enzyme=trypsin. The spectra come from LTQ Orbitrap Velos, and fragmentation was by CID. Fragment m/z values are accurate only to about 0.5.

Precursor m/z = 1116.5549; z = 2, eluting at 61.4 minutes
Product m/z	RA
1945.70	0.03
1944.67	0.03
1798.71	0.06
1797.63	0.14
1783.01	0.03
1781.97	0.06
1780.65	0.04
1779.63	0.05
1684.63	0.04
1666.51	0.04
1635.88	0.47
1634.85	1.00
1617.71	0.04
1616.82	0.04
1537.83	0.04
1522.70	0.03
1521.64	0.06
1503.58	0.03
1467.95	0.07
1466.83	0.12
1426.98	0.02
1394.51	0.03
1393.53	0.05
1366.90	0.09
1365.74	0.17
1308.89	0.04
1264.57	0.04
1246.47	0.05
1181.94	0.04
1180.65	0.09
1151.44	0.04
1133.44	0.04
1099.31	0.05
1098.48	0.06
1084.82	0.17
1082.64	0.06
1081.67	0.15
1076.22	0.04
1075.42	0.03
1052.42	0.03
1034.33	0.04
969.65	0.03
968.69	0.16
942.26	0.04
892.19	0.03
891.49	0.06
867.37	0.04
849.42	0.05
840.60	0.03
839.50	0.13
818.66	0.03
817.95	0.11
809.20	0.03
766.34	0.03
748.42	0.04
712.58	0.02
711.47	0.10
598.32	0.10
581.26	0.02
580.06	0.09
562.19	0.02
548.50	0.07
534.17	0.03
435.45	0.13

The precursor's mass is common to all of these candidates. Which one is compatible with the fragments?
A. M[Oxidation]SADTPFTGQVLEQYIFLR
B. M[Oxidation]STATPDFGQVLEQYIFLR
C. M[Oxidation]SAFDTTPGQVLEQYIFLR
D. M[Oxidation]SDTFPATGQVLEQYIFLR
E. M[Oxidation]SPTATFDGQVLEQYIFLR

The answer is D. In terms of matched b and y ions, the counts are 20 for A, 18 for B, 19 for C, 27 for D and 18 for E.

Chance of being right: 99%
Peak labels:
y3 435.45
y4 548.50
b5-18 580.06
b5-18 iso1 581.26
b5 598.32
y5 711.47
y5 iso1 712.58
b7-18 748.42
b7 766.34
y14^2 817.95
y6 839.50
y6 iso1 840.60
b8-18 849.42
b8 867.37
y15^2 891.49
y16^2 942.26
y7 968.69
y7 iso1 969.65
b10 1052.42
y8 1081.67
y8 iso1 1082.64
b11-18 1133.44
b11 1151.44
y9 1180.65
b12-18 1246.47
b12 1264.57
y10 1308.89
y11 1365.74
y11 iso1 1366.90
b13 1393.53
b13 iso1 1394.51
y12 1466.83
y12 iso1 1467.95
b14-18 1503.58
b14 1521.64
b14 iso1 1522.70
y13 1537.83
y14-18 1616.82
y14-18 iso1 1617.71
y14 1634.85
y14 iso1 1635.88
b15 1684.63
y15 1781.97
y15 iso1 1783.01
b16 1797.63
b16 iso1 1798.71